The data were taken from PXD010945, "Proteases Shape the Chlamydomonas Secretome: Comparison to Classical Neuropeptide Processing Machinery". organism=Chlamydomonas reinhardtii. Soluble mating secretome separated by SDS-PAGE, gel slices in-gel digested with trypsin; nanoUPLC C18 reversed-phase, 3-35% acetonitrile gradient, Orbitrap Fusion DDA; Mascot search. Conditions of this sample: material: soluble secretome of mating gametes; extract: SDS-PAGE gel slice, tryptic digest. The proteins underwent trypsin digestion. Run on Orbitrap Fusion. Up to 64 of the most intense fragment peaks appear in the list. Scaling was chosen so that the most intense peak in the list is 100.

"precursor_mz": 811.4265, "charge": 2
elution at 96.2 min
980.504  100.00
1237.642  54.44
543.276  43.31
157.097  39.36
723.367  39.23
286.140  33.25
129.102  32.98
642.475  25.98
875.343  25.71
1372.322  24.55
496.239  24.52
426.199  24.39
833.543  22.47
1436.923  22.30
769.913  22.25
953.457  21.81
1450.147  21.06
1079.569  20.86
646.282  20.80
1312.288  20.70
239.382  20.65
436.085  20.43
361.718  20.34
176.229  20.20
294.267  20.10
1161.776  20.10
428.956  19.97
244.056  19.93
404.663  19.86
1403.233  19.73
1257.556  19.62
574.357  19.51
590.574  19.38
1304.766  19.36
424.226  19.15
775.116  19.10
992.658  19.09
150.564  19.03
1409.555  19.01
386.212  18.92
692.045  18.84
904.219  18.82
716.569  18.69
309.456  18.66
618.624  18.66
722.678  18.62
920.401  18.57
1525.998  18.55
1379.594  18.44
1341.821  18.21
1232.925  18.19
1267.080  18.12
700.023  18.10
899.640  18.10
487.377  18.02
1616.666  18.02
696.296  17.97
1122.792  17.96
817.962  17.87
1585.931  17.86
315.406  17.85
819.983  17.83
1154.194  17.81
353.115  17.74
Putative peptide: GVEVSAVGLSGAVSDFK [highly likely, 90%]
Modifications: none | Calculated mass: 1620.8359 Da | Mass error: +1.6 ppm | Matched intensity: 26% | Bonds covered: 7 of 16 | Protein: Thioredoxin domain-containing protein (CHLRE_02g093750v5, A0A2K3E1G0) | Location: 435-451 | Stretches of unproven order: G1-V2, S5-A6, G8-S10, G11-V13, S14-K17
Identified fragments: y4+ = 496.239 | y7+ = 723.367 | y10+ = 980.504 | y11+ = 1079.569 | y13+ = 1237.642 | b2+ = 157.097 | b3+ = 286.140 | b6+ = 543.276 | a2+ = 129.102